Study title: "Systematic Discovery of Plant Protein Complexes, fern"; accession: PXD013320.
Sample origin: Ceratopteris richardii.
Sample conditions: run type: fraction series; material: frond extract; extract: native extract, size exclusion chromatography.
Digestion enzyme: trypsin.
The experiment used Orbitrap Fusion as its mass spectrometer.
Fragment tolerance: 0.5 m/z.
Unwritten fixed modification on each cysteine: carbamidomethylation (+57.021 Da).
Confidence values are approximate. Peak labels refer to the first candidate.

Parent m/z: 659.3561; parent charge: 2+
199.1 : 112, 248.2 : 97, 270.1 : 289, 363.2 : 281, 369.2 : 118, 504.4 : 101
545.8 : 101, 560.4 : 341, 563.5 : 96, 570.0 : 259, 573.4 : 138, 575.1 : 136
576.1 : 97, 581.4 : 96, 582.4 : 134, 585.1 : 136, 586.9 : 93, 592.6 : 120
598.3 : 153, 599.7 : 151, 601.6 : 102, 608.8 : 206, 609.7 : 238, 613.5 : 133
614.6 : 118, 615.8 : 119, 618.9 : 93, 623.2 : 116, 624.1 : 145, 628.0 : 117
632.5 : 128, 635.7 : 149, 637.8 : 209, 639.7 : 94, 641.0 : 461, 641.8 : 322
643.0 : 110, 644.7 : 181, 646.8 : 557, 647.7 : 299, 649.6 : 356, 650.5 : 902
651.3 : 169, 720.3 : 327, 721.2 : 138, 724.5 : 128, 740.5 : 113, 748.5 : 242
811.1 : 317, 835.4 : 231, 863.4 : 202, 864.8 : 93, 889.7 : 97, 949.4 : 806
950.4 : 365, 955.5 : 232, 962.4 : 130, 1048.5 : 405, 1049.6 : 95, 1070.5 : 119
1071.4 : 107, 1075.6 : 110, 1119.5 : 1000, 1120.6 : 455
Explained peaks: y2 +TK = 248.2, y3 +D = 363.2, y5 +FI = 623.2, y6 +P = 720.3, y7 +D = 835.4, y8 +N = 949.4, y9 +V = 1048.5, y10 +A = 1119.5, y10^2+ = 560.4, b2 +VV = 199.1, b3 +A = 270.1, b4 +V = 369.2, b6 +ND = 598.3, b9 +PFI = 955.5, b10 +D = 1070.5, precursor-18^2+ = 650.5, y6 13C = 721.2, y8 13C = 950.4, y9 13C = 1049.6, y10 13C = 1120.6
Plausible peptides:
1. VVAVNDPFIDTK (99%)
Mods: none
Molecular formula: C60H96N14O19
Precursor error: +0.0 ppm
Explained intensity: 47%
Protein: Glyceraldehyde-3-phosphate dehydrogenase (KP509_13G026600, A0A8T2TGG8)
Location: 123-134
Species: Ceratopteris richardii